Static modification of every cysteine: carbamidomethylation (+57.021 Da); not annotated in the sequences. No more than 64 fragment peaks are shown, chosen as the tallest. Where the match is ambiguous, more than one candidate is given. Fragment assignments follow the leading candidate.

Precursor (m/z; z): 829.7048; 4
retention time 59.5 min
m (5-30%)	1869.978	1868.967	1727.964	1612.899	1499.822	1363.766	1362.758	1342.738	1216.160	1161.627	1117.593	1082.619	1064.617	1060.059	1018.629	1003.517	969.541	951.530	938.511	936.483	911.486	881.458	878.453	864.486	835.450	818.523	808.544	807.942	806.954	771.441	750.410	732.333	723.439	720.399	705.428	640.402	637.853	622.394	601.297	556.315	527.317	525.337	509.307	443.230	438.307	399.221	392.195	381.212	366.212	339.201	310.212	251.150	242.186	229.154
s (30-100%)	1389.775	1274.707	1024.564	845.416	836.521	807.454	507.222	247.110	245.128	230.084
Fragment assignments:
* 247.110 = b2
* 507.222 = internal-PFFD
* 1274.707 = y11-H2O
* 1389.775 = y12
* 807.454 = y14-H2O++ M+1
* 310.212 = internal-PVL
* 339.201 = internal-PQI
* 1082.619 = b10
* 438.307 = internal-PVLK
* 864.486 = y15++
* 969.541 = b9
* 525.337 = internal-PVLKS
* 1060.059 = y18-H2O++
* 732.333 = internal-PFFDPQ
* 556.315 = b5
* 806.954 = y14-H2O++
* 1117.593 = y19++
* 443.230 = b4
* 229.154 = y2
* 951.530 = b9-H2O
* 366.212 = y3
* 771.441 = b7
* 1727.964 = y15
* 1018.629 = b10-CH4SO
* 637.853 = y11-H2O++
* 392.195 = internal-PFF
* 622.394 = internal-PVLKSP
* 1612.899 = y14-H2O
* 1064.617 = b10-H2O
* 399.221 = internal-SPTI
Likeliest peptide: VM[+15.9949]PVLKSPTIPFFDPQIPKLTDLENLHLP - 90%
Mods: oxidation on M2; Chemical formula: C156H247N35O42S; Theoretical neutral mass: 3314.7989 Da; Bonds covered: 10 of 28; Protein's organism: Homo sapiens; Order taken from the database: V1-M2, P3-V4, K6-S7, P8-T9, P11-D14, P15-I17, P18-L26, L28-P29

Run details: Origin (species): Homo sapiens. Recorded for this sample: material: breast milk. Method used for fragmentation: HCD.